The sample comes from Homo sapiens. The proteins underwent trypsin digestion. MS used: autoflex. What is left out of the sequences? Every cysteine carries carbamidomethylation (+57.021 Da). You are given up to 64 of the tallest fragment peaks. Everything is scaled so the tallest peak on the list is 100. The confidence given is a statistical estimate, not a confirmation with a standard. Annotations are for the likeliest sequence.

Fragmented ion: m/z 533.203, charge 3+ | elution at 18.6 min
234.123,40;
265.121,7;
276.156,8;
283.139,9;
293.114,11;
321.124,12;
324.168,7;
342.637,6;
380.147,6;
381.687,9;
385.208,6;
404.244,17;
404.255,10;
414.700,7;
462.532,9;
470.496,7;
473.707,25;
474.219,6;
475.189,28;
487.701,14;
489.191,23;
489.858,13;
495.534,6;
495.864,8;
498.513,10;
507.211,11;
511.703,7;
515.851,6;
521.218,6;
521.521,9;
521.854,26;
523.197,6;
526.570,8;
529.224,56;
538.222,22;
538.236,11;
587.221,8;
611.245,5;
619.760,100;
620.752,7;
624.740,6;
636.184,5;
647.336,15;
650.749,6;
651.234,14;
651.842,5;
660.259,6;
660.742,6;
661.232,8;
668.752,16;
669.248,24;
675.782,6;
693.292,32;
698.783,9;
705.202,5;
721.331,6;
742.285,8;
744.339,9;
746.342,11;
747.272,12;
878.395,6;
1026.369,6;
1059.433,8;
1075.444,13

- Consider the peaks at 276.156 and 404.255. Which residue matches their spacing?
  The residue mass of lysine (K) is 128.095, which matches the gap of 128.099.

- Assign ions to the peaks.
  276.156 y2+ +EK, 404.255 y3+ +K, 647.336 y5+ +DQ, 324.168 y5++, 381.687 y6++ +D, 587.221 y9++ +ES[+79.9663]D, 668.752 y10++ +Y, 742.285 y11++ +F, 1026.369 y8-H2O+, 473.707 y8-H3PO4++, 538.236 y9-H3PO4++, 619.760 y10-H3PO4++, 693.292 y11-H3PO4++, 234.123 a2+, 669.248 y10++ isotope

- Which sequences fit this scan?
  NFYES[+79.9663]DDDQKEK
Certainty: 0.99
Competing matches: none